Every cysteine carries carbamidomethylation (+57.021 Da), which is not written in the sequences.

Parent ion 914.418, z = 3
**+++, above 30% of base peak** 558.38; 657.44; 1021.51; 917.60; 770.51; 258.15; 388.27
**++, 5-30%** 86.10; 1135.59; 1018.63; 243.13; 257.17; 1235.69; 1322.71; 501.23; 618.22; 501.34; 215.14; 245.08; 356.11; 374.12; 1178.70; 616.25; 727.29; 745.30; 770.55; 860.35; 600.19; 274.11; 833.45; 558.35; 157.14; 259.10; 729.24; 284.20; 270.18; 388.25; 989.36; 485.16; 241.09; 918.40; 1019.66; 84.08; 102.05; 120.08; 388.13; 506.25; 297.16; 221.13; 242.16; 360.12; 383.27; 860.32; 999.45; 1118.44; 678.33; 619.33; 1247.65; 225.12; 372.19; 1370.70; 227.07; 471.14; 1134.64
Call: LEEEDEDEEDGESGCTFLVGLIQK, probability 99%
Modifications: only the fixed ones; Elemental formula: C114H177N27O49S; Calculated monoisotopic mass: 2740.1909 Da; Bonds covered: 12 of 23; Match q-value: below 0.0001; Species: Homo sapiens
Fragment matches: imm K-NH3 84.08 | imm L/I 86.10 | imm E 102.05 | imm F 120.08 | a2 215.14 | b2-H2O 225.12 | b2 243.13 | y3 388.25 | b4 501.23 | y4 501.34 | b5 616.25 | b6 745.30 | y7 770.51 | b7 860.32 | b8 989.36 | y9 1018.63 | y11 1235.69 | y12 1322.71

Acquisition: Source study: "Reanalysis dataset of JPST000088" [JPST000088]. The specimen is from Homo sapiens. The protease here was trypsin. Mass spectrometer: TripleTOF 5600.